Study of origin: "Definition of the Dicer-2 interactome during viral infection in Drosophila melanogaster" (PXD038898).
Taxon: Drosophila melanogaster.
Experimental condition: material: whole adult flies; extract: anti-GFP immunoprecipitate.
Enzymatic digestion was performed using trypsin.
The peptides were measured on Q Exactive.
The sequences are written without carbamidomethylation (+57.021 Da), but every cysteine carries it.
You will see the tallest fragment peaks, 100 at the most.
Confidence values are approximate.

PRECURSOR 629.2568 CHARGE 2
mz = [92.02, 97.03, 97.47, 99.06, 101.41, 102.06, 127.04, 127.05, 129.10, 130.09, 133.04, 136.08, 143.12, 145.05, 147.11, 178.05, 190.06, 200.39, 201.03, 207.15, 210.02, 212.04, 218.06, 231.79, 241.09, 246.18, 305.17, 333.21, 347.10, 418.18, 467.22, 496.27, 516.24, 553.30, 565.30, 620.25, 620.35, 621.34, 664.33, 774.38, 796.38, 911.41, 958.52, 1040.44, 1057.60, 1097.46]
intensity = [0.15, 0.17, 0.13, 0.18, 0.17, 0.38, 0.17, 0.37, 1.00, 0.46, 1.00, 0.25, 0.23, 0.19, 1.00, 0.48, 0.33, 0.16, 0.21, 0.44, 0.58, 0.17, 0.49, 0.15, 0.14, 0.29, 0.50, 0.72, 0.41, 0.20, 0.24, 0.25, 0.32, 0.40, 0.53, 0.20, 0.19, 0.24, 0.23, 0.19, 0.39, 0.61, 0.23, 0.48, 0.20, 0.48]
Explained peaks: 147.11 -> y1, 246.18 -> y2, 333.21 -> y3, 496.27 -> y4, 553.30 -> y5, 796.38 -> y7, 911.41 -> y8, 1040.44 -> y9, 1097.46 -> y10, 218.06 -> b2, 347.10 -> b3, 129.10 -> y1-H2O, 130.09 -> y1-NH3, 664.33 -> y6-H2O, 133.04 -> a1, 190.06 -> a2, 620.25 -> parent-H2O²⁺, 102.06 -> imm. E, 136.08 -> imm. Y
Likeliest peptide: CGEDNEGYSVK
Est. probability: 0.99
PTMs: only the fixed ones
Formula: C50H76N14O22S
Calculated mass: 1256.4979 Da
Mass error: +0.9 ppm
Matched intensity: 57%
Backbone bonds with an ion: 9 of 10
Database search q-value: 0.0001
From protein: Bifunctional arginine demethylase and lysyl-hydroxylase JMJD6 (JMJD6, Q9VD28)
Taxon: Drosophila melanogaster